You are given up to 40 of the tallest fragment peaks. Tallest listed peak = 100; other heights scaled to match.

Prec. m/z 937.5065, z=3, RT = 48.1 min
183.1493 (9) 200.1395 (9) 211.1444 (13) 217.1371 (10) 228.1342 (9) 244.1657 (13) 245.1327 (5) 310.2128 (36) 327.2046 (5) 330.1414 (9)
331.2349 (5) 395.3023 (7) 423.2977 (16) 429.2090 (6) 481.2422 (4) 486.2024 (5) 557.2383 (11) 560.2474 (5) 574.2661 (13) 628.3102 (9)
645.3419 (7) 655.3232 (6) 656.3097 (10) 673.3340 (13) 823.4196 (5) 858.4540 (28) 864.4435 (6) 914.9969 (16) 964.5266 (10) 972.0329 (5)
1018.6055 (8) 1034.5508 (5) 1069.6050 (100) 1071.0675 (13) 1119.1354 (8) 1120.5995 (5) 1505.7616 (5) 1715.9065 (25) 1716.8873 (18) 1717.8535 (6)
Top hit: MLGSNAVPIVLPIGDEADFRGIVDLAK
Conf.: 90%
Modified residues: none; Formula: C126H208N32O38S; Calculated monoisotopic mass: 2809.5048 Da; Cleavages seen: 9 of 26; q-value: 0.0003; Precursor neutral mass: 2809.498 Da; Residues whose order the peaks leave open: M1-L2, G3-A6, P8-I9, P12-I13, G14-D18, F19-D24, L25-K27
Interpreted peaks: 183.1493 internal-PI-28 | 200.1395 y2-18 | 211.1444 internal-PI | 217.1371 a2 | 245.1327 b2 | 310.2128 internal-VPI | 330.1414 internal-GSNA | 331.2349 y3 | 423.2977 internal-PIVL | 486.2024 b5-17 | 557.2383 b6-17 | 574.2661 b6 | 645.3419 a7 | 655.3232 b7-18 | 656.3097 b7-17 | 673.3340 b7 | 858.4540 y16^2 | 914.9969 y17^2 | 964.5266 y18^2 | 1018.6055 y9 | 1069.6050 y20^2 | 1119.1354 y21^2 | 1505.7616 y14 | 1715.9065 y16

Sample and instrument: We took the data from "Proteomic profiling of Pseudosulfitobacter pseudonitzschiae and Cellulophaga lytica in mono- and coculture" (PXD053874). Species in the dataset: Cellulophaga lytica and Pseudosulfitobacter pseudonitzschiae. Sample conditions: material: cells from agar colonies; medium: RMAR agar (1.2% agar). Cleaved with trypsin. The peptide ions were fragmented by HCD; the mass spectrometer was Orbitrap Exploris 480.